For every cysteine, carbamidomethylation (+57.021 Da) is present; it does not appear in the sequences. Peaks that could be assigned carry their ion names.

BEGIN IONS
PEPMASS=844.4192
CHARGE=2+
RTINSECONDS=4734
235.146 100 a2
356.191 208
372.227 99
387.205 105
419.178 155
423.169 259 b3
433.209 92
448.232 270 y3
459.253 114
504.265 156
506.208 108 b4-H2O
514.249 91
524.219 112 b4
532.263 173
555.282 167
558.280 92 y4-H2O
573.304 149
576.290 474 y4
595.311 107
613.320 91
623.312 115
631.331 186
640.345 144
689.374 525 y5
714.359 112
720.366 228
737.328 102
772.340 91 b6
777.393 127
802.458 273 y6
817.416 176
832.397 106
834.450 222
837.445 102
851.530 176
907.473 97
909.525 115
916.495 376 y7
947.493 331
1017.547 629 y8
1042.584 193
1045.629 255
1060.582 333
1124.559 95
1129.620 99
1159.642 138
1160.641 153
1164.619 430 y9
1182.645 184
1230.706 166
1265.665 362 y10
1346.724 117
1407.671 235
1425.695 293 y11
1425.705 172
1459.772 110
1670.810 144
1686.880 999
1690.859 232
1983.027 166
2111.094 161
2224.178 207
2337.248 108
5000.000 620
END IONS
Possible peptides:
1. YVCTFTNLIQSWR 99%
Molecular formula: C77H114N20O21S; Bond coverage: 9 of 12; Neutral mass: 1686.824 Da

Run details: The sample was sourced from Adineta vaga. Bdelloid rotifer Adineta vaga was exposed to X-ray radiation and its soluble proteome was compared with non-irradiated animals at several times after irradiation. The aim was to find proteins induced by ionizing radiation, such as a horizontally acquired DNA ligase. The protease here was trypsin. Spectra from timsTOF Pro.